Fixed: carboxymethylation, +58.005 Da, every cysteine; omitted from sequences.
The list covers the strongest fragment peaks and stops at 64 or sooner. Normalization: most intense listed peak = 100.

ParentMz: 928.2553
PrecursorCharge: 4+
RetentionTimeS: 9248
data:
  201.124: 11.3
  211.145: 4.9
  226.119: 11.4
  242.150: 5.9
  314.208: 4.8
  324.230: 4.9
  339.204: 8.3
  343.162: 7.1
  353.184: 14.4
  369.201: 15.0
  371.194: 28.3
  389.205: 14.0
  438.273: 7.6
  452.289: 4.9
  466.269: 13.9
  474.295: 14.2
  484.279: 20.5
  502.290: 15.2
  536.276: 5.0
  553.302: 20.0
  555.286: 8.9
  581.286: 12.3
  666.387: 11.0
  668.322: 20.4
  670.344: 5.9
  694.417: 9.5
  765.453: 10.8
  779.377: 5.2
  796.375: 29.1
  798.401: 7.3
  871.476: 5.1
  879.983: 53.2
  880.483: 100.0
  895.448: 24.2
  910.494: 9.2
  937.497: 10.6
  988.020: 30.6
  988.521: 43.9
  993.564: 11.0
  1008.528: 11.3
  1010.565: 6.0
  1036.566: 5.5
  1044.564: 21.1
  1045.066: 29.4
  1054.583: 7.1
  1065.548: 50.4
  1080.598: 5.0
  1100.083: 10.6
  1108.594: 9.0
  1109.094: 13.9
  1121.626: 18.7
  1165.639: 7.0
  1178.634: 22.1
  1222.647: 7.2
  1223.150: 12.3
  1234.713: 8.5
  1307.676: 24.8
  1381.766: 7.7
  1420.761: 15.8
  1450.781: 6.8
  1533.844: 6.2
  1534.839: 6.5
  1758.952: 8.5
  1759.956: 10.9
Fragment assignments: 369.201 = y3, 581.286 = y5, 796.375 = y7, 895.448 = y8, 1008.528 = y9, 1065.548 = y10, 1178.634 = y11, 1307.676 = y12, 1420.761 = y13, 1533.844 = y14, 1758.952 = y16, 879.983 = y16^2, 937.497 = y17^2, 988.020 = y18^2, 1044.564 = y19^2, 1108.594 = y20^2, 1222.647 = y22^2, 201.124 = b2, 389.205 = b4, 502.290 = b5, 1054.583 = b10, 1381.766 = b13, 871.476 = y16-NH3^2, 1100.083 = y20-NH3^2, 371.194 = b4-H2O, 484.279 = b5-H2O, 694.417 = b7-H2O, 1036.566 = b10-H2O, 1759.956 = b33-NH3^2, 474.295 = a5, 211.145 = IP internal, 226.119 = PQ internal, 242.150 = LQ internal, 324.230 = IPL internal, 339.204 = PQL internal, 343.162 = LND internal, 438.273 = PLLN internal, 452.289 = PQLL internal, 553.302 = PLLND internal, 666.387 = PLLNDI internal, 880.483 = y16^2 M+1, 988.521 = y18^2 M+1, 1045.066 = y19^2 M+1, 1109.094 = y20^2 M+1, 1223.150 = y22^2 M+1, 1534.839 = y14 M+1
Call: LSSTIPLLNDIVDLQITDPQLLELGLVQSPDGHR - 99%
PTMs: none | Molecular formula: C164H273N43O54 | Precursor mass error: -0.5 ppm | Backbone bonds with an ion: 21 of 33 | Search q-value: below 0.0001 | Protein: BPI fold-containing family A member 1 (BPIFA1, Q5XW65) | Residues: 89-122 | Residues whose order the peaks leave open: L1-S2, S3-T4, P6-D10, I11-V12, P19-Q20, Q28-S29, P30-D31, G32-R34

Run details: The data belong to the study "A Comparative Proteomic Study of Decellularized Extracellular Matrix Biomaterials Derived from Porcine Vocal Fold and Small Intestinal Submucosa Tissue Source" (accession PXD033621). Organism of origin: Sus scrofa. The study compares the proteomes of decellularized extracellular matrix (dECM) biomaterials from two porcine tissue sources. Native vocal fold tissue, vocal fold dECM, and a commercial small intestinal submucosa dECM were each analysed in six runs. Recorded for this sample: material: vocal fold; treatment: decellularized. Digestion enzyme: trypsin. MS used: Orbitrap Fusion.